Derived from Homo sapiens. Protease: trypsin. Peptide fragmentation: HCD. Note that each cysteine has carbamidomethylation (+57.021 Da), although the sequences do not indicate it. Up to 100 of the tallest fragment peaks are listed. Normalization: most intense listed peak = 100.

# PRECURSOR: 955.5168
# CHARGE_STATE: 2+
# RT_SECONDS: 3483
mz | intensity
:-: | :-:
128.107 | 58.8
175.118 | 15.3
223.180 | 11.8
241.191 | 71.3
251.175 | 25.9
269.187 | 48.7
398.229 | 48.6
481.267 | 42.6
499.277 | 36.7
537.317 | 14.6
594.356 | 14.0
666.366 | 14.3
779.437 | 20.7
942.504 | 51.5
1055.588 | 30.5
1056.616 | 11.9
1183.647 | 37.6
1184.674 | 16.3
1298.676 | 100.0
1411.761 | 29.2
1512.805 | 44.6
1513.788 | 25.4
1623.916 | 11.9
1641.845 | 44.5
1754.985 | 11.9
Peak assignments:
- y1, 175.118
- y4, 537.317
- y6, 779.437
- y7, 942.504
- y8, 1055.588
- y9, 1183.647
- y10, 1298.676
- y11, 1411.761
- y12, 1512.805
- y13, 1641.845
- b2, 269.187
- b3, 398.229
- b4, 499.277
- b2-H2O, 251.175
- b4-H2O, 481.267
- b5-H2O, 594.356
- a1, 128.107
- a2, 241.191
Potential peptides:
1) [Acetyl]-LLETIDQLYLEYAKR: 99%
Calculated mass: 1909.0197 Da | Protein's organism: Homo sapiens | Observed mass: 1909.019 Da